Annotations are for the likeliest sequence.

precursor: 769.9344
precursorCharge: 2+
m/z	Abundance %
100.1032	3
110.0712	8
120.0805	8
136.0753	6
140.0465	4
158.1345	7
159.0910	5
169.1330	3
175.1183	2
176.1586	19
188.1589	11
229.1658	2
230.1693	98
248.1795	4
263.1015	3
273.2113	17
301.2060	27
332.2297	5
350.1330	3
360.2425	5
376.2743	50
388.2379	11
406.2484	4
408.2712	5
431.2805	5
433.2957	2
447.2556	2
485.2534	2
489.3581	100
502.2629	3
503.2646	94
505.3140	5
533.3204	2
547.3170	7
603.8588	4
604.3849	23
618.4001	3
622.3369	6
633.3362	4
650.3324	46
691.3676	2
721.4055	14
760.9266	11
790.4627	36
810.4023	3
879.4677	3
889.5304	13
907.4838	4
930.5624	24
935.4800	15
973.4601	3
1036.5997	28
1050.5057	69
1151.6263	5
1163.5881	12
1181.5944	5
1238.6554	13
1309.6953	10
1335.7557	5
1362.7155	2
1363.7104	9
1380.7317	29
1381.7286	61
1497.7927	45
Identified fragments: y1 +K[TMT6plex] 376.2743, y2 +L 489.3581, y3 +D 604.3849, y4 +W 790.4627, y5 +V 889.5304, y6 +F 1036.5997, y7 +D 1151.6263, y8 +S 1238.6554, b1 +[TMT6plex]-A 301.2060, b2 +S 388.2379, b3 +D 503.2646, b4 +F 650.3324, b6 +VW 935.4800, b7 +D 1050.5057, b8 +L 1163.5881, b3-H2O 485.2534, a1 273.2113, a2 360.2425, a4 622.3369, a6 907.4838, precursor-H2O++ 760.9266, int. DF 263.1015, int. SDF 350.1330, F immonium 120.0805, W immonium 159.0910, cleaved tag 230.1693
Best candidate: [TMT6plex]-ASDFVWDLK[TMT6plex]
Probability: 0.99
PTMs: a TMT 6/10/11-plex tag on the N-terminus and a TMT 6/10/11-plex tag on K9
Chemical formula: C67[13C]8H113N13[15N]2O19
Calculated mass: 1537.8546 Da
Share of listed intensity explained: 68%
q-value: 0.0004
Residues whose order the peaks leave open: none

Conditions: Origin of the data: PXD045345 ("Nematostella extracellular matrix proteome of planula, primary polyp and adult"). organism=Nematostella vectensis. Sample details: material: decellularized mesoglea (extracellular matrix). For digestion, trypsin was used. Acquisition instrument: Q Exactive.